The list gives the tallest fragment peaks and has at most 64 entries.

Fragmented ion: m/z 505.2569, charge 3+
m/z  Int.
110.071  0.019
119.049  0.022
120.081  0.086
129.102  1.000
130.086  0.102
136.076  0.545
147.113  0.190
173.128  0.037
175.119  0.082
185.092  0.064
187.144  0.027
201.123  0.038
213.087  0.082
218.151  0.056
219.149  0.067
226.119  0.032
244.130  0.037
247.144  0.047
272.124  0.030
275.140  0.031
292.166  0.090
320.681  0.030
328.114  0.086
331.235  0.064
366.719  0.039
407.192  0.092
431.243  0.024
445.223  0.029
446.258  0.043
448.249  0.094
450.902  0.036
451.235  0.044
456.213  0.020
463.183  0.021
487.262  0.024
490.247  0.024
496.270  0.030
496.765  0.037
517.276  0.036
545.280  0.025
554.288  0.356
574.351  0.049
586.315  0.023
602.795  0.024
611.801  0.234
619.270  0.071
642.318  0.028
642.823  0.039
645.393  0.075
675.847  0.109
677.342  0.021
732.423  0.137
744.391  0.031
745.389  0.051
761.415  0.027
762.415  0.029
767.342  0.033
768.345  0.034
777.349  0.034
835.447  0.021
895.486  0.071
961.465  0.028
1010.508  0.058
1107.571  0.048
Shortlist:
- YKDPDYSAKDLAK | 99%
Modifications: none | Precursor error: +1.9 ppm | Intensity explained: 78% | Backbone bonds with an ion: 12 of 12 | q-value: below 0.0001 | Residues whose order the peaks leave open: none
Ions assigned: y1 147.11, y2 218.15, y3 331.24, y4 446.26, y5 574.35, y6 645.39, y7 732.42, y7²⁺ 366.72, y8 895.49, y8²⁺ 448.25, y9 1010.51, y10 1107.57, y10²⁺ 554.29, y11²⁺ 611.80, y12²⁺ 675.85, y12³⁺ 450.90, b2 292.17, b3 407.19, b5 619.27, y1-H2O 129.10, y1-NH3 130.09, y2-NH3 201.12, y10-H2O²⁺ 545.28, y11-H2O²⁺ 602.80, b2-NH3 275.14, DP-CO internal 185.09, DP internal 213.09, KD internal 244.13, DPD internal 328.11, PDYS internal 463.18, Y immonium 136.08, y12³⁺ iso1 451.24

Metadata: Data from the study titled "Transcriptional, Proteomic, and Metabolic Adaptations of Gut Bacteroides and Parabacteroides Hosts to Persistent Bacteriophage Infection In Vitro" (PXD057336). The protease here was trypsin. Measured on Orbitrap Exploris 480 (HCD).